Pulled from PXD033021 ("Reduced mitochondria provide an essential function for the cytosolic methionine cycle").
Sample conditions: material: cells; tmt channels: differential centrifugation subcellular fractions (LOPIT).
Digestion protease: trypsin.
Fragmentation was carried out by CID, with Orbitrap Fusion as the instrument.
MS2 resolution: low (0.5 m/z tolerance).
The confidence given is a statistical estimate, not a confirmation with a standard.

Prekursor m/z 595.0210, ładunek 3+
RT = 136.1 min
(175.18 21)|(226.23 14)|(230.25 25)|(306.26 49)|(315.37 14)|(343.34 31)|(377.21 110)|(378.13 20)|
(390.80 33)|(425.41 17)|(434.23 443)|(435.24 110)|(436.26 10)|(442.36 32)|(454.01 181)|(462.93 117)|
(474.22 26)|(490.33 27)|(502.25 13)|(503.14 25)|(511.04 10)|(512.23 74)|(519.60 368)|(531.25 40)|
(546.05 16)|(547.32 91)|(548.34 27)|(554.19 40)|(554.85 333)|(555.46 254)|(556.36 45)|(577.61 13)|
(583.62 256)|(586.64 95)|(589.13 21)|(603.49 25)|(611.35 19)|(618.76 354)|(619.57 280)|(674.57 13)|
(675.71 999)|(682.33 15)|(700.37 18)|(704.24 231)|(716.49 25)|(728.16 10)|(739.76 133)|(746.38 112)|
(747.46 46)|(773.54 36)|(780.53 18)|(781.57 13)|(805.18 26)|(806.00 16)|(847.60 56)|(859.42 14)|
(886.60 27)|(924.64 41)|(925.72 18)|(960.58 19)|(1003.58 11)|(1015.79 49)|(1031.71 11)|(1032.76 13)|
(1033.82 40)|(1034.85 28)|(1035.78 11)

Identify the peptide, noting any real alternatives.
(tmt)-LVLPQSGLAGALGAMR
Certainty: 0.99
Other possibilities: none

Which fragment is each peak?
y1 175.18
y2 306.26
b1 343.34
y3 377.21
y3 M+1 378.13
y4 434.23
y4 M+1 435.24
b2 442.36
b7^2 462.93
b8^2 519.60
y5 547.32
y5 M+1 548.34
b9^2 554.85
b3 555.46
b3 M+1 556.36
b10^2 583.62
b11^2 618.76
b12^2 675.71
b13^2 704.24
b14^2 739.76
y8 746.38
y8 M+1 747.46
b15^2 805.18
b7 924.64
b7 M+1 925.72
y11 1003.58

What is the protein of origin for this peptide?
Uncharacterized protein (PAPYR_7973, A0ABQ8UBK2), residues 443 to 458.

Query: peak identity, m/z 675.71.
The annotation at m/z 675.71 is b12^2, which stands for the first 12 residues (LVLPQSGLAGAL), charge 2+.